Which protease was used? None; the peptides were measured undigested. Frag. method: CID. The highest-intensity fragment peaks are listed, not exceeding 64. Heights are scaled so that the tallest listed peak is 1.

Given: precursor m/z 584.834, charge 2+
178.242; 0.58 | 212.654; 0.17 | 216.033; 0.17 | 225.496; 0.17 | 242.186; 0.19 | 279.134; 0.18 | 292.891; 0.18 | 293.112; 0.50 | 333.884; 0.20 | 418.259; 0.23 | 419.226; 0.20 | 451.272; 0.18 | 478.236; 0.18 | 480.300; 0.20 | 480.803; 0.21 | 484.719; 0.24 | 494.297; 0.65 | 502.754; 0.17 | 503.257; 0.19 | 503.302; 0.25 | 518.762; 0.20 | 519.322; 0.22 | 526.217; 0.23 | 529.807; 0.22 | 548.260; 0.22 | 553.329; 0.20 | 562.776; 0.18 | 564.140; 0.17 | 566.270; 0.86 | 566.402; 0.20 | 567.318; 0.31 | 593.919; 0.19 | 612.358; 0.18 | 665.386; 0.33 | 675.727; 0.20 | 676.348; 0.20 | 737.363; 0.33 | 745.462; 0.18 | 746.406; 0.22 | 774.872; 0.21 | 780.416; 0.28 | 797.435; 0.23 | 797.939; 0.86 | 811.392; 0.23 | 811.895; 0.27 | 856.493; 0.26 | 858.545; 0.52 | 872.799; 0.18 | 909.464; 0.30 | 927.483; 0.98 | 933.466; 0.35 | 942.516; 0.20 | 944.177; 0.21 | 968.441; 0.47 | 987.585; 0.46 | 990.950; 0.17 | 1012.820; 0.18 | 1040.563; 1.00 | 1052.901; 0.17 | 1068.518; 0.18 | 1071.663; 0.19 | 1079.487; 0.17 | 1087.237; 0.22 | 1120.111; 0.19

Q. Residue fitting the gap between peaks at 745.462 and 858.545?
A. The spacing comes out at 113.083. That corresponds to leucine or isoleucine (L/I), residue mass 113.084.

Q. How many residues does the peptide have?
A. 9 residues in total.

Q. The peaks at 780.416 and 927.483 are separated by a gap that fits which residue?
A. Gap: 147.067 | Match: phenylalanine (F) | Residue mass: 147.068

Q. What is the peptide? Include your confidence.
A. KLFDKLLEY 99%

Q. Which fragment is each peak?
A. b2 (242.186), y2-H2O (293.112), b8++ (494.297), y5 (665.386), b6 (745.462), y6 (780.416), b7 (858.545), y7-H2O (909.464), y7 (927.483), b8 (987.585), y8 (1040.563)

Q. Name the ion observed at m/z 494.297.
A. The m/z 494.297 peak is b8++, meaning the first 8 residues (KLFDKLLE), charge 2+.

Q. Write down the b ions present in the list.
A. b2, b6, b7 and b8.

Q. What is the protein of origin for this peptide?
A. Apoptosis inhibitor 5 (API5, Q9BZZ5), residues 309 to 317.